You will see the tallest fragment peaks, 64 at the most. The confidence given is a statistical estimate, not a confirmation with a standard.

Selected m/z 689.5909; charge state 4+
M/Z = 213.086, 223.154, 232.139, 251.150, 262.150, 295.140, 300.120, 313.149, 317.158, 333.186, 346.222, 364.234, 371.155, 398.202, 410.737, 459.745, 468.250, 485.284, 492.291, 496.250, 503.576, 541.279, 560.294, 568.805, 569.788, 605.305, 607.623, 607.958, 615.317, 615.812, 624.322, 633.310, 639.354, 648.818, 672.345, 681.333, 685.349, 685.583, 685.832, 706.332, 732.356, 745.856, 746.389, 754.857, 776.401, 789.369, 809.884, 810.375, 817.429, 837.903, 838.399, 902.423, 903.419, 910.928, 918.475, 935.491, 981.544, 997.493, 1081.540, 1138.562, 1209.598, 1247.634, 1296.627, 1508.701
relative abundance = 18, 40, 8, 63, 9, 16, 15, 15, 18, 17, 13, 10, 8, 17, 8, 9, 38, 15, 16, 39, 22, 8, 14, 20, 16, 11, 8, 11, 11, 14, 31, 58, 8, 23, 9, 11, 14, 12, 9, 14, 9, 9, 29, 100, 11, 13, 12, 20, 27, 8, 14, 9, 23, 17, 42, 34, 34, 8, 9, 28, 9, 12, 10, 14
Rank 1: HLIQKAEDPSQPDSAGYTALHYASR
Match probability: 0.99
Formula: C120H183N35O40 | Explained intensity: 81% | Backbone bonds with an ion: 19 of 24 | Source protein: Ankyrin repeat domain-containing protein 39 (ANKRD39, Q53RE8) | Residues: 49-73 | Organism: Homo sapiens | Stretches of unproven order: H1-L2, K5-E7, P9-S10, S24-R25
Assignments:
213.086 → internal DP
223.154 → a2
251.150 → b2
262.150 → y2
295.140 → internal PSQ-H2O
300.120 → internal DPS
313.149 → internal PSQ
317.158 → y5++
333.186 → y3
364.234 → b3
371.155 → internal PDSA
410.737 → b7++
459.745 → y8++
468.250 → b8++
492.291 → b4
496.250 → y4
503.576 → y14+++
541.279 → y9++
560.294 → b10++
569.788 → y10++
605.305 → y11++
607.623 → y17+++
607.958 → y17+++ M+1
615.317 → b11-H2O++
615.812 → b11-NH3++
624.322 → b11++
633.310 → y5
648.818 → y12++
706.332 → y13++
745.856 → y14-H2O++
746.389 → y6
754.857 → y14++
809.884 → y15-H2O++
810.375 → y15-NH3++
817.429 → y7
837.903 → b16++
838.399 → b16++ M+1
902.423 → y17-NH3++
910.928 → y17++
918.475 → y8
935.491 → b8
1081.540 → y9
1138.562 → y10
1209.598 → y11
1247.634 → b11
1296.627 → y12
1508.701 → y14

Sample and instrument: This one is from Homo sapiens. Conditions of this sample: strain: HEK293; material: cell lysate; extract: GFP-Trap affinity pull-down. Proteolysis was carried out with trypsin. These are HCD spectra acquired on Q Exactive HF-X.